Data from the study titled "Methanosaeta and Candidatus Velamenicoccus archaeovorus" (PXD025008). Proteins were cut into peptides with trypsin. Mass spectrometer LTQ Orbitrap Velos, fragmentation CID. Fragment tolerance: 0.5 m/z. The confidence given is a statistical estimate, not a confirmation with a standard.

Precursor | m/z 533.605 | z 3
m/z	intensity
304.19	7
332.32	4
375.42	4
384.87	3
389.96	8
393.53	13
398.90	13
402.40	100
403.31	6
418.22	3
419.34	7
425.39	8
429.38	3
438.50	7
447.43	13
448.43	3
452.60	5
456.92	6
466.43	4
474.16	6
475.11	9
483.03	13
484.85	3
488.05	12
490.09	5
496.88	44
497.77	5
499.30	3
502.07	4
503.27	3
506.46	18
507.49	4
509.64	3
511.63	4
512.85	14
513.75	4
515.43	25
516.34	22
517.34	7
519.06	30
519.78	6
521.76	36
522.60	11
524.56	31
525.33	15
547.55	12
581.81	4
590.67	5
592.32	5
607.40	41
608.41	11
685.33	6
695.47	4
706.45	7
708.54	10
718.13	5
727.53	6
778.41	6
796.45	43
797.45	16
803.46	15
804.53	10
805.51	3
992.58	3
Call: LVHESETPVTSSGQK
Estimated confidence: 99%
Modifications: none; Formula: C67H111N19O26; Calculated mass: 1597.7948 Da; Explained intensity: 49%; Cleavages seen: 6 of 14; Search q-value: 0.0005; Observed mass: 1597.793 Da; Order not fixed by the main ion series: L1-E6, S12-K15
Fragment assignments: 419.34 is y(4); 506.46 is y(5); 607.40 is y(6); 706.45 is y(7); 803.46 is y(8); 402.40 is y(8)++; 695.47 is b(6); 796.45 is b(7); 398.90 is b(7)++; 447.43 is b(8)++; 992.58 is b(9); 496.88 is b(9)++; 547.55 is b(10)++; 389.96 is b(7)-H2O++; 488.05 is b(9)-H2O++; 507.49 is y(5) M+1; 608.41 is y(6) M+1; 797.45 is b(7) M+1